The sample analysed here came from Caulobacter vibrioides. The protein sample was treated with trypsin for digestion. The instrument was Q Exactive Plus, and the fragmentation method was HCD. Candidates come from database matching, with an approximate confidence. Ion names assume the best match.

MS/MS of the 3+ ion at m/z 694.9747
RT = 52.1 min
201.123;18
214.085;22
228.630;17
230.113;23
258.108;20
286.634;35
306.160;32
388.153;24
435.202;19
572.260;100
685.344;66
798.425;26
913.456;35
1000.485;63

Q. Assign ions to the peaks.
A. 201.12 internal LS; 230.11 a2; 258.11 b2; 286.63 y4^2+; 306.16 y2; 388.15 b3-NH3; 435.20 y3; 572.26 y4; 685.34 y5; 798.43 y6; 913.46 y7; 1000.49 y8

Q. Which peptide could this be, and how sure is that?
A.
- QEFM[+15.9949]ESSDLSDIIHEMR | secure, 99%

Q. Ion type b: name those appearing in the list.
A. b2.